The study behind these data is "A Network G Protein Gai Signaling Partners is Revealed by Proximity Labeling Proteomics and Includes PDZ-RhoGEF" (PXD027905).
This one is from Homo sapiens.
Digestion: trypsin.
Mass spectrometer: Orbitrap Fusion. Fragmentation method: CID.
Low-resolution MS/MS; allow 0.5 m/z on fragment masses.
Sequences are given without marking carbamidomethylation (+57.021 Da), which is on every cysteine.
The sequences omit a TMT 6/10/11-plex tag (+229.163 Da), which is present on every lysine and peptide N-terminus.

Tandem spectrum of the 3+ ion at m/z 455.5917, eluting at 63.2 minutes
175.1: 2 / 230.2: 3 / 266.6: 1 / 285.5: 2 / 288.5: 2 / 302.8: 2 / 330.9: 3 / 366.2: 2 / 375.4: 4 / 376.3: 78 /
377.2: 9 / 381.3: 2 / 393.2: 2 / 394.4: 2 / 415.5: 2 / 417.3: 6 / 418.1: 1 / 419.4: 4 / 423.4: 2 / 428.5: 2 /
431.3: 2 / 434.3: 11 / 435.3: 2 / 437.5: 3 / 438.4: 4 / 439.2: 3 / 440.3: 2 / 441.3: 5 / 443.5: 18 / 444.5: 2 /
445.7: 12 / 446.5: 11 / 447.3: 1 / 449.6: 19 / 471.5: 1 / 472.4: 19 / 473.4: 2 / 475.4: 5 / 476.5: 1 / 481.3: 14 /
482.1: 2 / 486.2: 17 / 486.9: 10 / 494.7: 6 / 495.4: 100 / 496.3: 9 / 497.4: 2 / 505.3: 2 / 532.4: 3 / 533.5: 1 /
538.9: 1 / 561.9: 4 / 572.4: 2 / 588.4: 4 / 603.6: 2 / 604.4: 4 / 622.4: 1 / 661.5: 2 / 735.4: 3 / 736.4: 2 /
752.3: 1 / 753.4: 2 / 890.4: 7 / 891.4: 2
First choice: M[Oxidation]QVGGDGVK
Certainty: 0.99
Modifications: oxidation on M1
Elemental formula: C52[13C]8H103N13[15N]2O18S
Calculated monoisotopic mass: 1363.7535 Da
Error: -0.2 ppm
Explained intensity: 52%
Protein match: Neuroblast differentiation-associated protein AHNAK (AHNAK, Q09666)
Position in protein: 5338-5346
Protein's organism: Homo sapiens
Precursor neutral mass: 1363.753 Da
Residues whose order the peaks leave open: M1-V3, G4-D6
Annotated peaks: 495.4 [b8(2+)] | 376.3 [y1] | 449.6 [parent-H2O(3+)] | 445.7 [b7(2+)] | 890.4 [b7] | 417.3 [b6(2+)] | 475.4 [y2] | 604.4 [b3] | 532.4 [y3] | 891.4 [b7 iso1] | 533.5 [y3 iso1] | 476.5 [y2 iso1]